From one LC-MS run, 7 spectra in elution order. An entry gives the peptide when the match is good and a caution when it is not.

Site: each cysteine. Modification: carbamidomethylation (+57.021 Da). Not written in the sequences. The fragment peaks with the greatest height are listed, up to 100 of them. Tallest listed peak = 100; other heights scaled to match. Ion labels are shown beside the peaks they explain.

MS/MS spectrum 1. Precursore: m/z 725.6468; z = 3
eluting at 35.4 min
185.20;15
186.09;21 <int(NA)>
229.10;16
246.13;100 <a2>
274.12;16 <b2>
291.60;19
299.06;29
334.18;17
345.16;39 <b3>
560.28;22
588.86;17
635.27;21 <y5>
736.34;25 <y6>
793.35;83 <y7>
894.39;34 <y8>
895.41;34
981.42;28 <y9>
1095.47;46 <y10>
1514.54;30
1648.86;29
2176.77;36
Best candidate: CIAYNAGCVANSTGTACQEK - fairly high
Mods: only the fixed ones | Chemical formula: C86H139N27O33S3 | Mass error: -0.2 ppm | Taxon: Paramecium tetraurelia

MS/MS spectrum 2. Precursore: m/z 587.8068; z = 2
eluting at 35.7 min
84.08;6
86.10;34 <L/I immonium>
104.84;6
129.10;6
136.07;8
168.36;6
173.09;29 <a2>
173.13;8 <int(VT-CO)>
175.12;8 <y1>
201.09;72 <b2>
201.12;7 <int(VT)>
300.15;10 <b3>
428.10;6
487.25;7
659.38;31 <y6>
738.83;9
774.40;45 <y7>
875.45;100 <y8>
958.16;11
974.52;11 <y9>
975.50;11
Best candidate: AEVTDASNVLR - high
Mods: none | Chemical formula: C48H83N15O19 | Mass error: +0.1 ppm

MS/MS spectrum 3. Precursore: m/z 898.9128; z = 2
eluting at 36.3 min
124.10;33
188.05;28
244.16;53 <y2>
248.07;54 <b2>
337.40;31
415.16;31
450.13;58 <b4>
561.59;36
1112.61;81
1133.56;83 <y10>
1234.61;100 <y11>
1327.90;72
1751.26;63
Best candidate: SCSDITTQAQCTSLPK - fairly high
Mods: only the fixed ones | Chemical formula: C71H121N21O29S2 | Mass error: +1.7 ppm | Taxon: Paramecium tetraurelia

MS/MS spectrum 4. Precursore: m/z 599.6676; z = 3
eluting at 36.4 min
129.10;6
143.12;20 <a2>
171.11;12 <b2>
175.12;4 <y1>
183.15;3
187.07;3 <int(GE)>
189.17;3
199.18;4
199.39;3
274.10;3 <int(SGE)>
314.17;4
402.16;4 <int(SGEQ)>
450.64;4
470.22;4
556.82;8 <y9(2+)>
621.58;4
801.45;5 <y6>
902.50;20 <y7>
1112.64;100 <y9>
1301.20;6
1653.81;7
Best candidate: VASGEQLPLTQEQIKR - fairly high
Mods: none | Chemical formula: C77H133N23O26 | Mass error: +1.0 ppm | Taxon: Paramecium tetraurelia

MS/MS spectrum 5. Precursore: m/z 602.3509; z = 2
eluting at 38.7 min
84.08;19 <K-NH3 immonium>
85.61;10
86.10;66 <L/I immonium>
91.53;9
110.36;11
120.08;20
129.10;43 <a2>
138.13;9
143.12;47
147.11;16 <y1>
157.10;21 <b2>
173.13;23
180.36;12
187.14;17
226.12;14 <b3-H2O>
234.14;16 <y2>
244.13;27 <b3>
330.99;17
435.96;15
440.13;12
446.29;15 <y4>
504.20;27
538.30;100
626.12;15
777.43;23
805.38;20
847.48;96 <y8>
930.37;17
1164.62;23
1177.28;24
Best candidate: VGSINSTVLVSK - high
Mods: none | Chemical formula: C52H94N14O18 | Mass error: +0.2 ppm | Taxon: Paramecium tetraurelia

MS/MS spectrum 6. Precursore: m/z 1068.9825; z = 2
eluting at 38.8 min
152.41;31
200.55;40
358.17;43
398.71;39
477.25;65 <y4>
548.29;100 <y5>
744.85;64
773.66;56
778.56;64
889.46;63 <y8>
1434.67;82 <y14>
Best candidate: SGGGCVANGACSVANVQAACVK - low

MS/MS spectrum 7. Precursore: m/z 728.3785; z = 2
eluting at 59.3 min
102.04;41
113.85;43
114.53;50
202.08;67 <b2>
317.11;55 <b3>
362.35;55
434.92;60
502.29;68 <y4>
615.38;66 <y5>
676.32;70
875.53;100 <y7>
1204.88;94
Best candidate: SNDTYFIIQQVK - fairly high
Mods: none | Chemical formula: C66H102N16O21 | Mass error: +1.3 ppm | Taxon: Paramecium tetraurelia

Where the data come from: The sample was obtained from Paramecium tetraurelia. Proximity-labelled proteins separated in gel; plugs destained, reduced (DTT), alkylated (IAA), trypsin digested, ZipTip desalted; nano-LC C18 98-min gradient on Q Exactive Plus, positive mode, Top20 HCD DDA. Protease used: trypsin.